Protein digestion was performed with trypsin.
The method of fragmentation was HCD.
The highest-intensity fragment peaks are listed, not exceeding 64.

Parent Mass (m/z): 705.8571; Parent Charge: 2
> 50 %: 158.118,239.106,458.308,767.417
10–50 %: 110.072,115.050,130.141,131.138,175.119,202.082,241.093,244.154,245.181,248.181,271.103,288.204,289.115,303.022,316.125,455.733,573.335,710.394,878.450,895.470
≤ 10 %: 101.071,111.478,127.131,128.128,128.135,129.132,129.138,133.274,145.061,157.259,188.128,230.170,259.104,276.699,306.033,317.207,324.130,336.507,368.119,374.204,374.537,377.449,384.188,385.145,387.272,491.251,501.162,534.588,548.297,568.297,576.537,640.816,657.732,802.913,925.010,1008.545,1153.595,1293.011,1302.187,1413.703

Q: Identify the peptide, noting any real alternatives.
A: (+43.01)-ASGGSLQGHDAVLR
P(correct): 99%

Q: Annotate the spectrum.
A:
101.071,immonium Q
110.072,immonium H
115.050,b1
145.061,internal-SG
175.119,y1
202.082,b2
241.093,b3-H2O
259.104,b3
288.204,y2
289.115,internal-SGGS
316.125,b4
324.130,internal-HDA
385.145,b5-H2O
387.272,y3
458.308,y4
548.297,y10²⁺
568.297,y11-NH3²⁺
573.335,y5
710.394,y6
767.417,y7
878.450,y8-NH3
895.470,y8

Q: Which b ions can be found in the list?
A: b1, b2, b3 and b4.

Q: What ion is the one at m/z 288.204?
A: The peak at m/z 288.204 is assigned to y2, which represents the last 2 residues (LR), charge 1+.

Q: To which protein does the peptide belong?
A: Neuroguidin (NGDN, Q8NEJ9), residues 75 to 88.